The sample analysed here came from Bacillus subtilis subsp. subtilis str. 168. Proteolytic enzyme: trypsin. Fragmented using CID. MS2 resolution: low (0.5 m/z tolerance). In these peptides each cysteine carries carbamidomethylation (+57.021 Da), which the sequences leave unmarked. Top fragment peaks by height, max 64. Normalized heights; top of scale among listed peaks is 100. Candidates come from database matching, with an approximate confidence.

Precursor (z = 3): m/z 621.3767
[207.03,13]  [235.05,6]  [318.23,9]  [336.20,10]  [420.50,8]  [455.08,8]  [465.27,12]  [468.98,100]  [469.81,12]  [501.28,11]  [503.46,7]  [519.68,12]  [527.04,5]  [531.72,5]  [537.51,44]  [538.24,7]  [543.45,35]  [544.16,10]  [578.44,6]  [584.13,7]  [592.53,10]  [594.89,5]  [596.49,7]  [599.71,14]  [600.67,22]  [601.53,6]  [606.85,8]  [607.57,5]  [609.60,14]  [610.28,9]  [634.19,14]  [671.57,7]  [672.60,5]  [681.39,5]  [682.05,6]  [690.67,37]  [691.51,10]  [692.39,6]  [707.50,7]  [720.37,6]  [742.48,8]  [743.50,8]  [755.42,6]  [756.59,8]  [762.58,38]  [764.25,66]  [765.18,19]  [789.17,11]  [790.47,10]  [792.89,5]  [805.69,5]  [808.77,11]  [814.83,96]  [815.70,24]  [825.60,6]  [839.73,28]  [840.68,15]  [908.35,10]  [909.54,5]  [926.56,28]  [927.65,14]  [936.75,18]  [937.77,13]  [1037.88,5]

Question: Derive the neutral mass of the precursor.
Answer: M = (m/z − 1.00728) × 3 = 1861.108 Da.

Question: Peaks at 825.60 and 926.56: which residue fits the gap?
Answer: That is a gap of 100.96, so it matches threonine (T) (residue mass 101.05).

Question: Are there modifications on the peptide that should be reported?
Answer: No, there is none to report.

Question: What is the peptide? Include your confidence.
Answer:
  SFTFITKTPPAAVLLKK, 99%

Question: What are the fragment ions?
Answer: 501.28 y4, 600.67 y5, 671.57 y6, 742.48 y7, 839.73 y8, 420.50 y8(2+), 936.75 y9, 468.98 y9(2+), 1037.88 y10, 519.68 y10(2+), 634.19 y12(2+), 690.67 y13(2+), 764.25 y14(2+), 814.83 y15(2+), 543.45 y15(3+), 592.53 y16(3+), 235.05 b2, 336.20 b3, 825.60 b7, 926.56 b8, 805.69 y15-18(2+), 318.23 b3-18, 465.27 b4-18, 578.44 b5-18, 601.53 y5 isotope, 840.68 y8 isotope, 927.65 b8 isotope, 937.77 y9 isotope

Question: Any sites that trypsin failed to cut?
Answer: It contains 2, located after K7 and K16.

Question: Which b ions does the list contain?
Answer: b2, b3, b7 and b8.

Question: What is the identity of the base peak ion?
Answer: At m/z 468.98 the ion is y9(2+), which denotes the last 9 residues (PPAAVLLKK), charge 2+.